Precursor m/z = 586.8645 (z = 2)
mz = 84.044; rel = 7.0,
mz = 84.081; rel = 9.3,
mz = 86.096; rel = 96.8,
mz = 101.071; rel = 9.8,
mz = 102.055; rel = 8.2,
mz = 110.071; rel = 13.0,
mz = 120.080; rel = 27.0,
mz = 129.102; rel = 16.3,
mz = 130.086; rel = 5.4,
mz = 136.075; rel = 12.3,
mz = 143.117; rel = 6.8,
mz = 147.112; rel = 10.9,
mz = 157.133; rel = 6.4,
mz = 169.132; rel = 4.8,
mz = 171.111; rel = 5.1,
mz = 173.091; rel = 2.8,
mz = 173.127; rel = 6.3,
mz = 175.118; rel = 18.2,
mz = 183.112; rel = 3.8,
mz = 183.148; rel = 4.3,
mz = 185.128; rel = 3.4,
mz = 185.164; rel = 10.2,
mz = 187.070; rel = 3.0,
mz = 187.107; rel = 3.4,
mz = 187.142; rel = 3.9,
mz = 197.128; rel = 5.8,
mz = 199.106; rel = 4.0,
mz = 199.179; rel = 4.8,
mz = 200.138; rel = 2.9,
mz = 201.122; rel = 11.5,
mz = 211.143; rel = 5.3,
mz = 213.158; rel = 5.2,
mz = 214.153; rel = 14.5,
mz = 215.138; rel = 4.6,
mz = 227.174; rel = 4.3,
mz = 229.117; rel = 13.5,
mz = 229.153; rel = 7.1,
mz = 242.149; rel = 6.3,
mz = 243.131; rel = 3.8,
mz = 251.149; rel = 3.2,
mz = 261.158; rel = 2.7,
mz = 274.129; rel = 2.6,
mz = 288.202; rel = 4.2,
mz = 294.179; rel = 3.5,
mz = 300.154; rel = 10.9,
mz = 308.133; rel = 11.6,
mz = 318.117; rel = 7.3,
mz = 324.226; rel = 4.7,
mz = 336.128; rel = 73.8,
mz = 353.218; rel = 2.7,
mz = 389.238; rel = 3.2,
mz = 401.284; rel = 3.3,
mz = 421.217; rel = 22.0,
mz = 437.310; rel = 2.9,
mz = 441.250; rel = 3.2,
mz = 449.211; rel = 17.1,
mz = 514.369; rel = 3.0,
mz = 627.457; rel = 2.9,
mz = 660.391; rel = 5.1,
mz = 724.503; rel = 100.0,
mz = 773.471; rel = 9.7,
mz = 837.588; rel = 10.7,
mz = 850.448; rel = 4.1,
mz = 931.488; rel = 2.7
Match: [-17.0265]-QSHLPLLIIR
Confidence: 90%
Modifications: cyclisation to pyroglutamate on the N-terminus | Elemental formula: C55H93N15O13 | Monoisotopic mass: 1171.7077 Da | Mass error: +5.7 ppm | Bonds covered: 7 of 9 | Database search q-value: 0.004 | Observed mass: 1171.714 Da
Ions assigned:
y1 +R	175.12
y2 +I	288.20
y3 +I	401.28
y4 +L	514.37
y5 +L	627.46
y6 +P	724.50
y7 +L	837.59
b3 +[-17.0265]-QSH	336.13
b4 +L	449.21
b3-H2O	318.12
a1	84.04
a3	308.13
a4	421.22
int(LP-CO)	183.15
int(LL-CO)	199.18
int(LP)	211.14
int(LL)	227.17
int(HL)	251.15
int(LPL)	324.23
int(LPLL)	437.31
immonium L/I	86.10
immonium Q	101.07
immonium H	110.07

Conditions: enzyme=trypsin. MS instrument: Q Exactive Plus | fragmentation: HCD.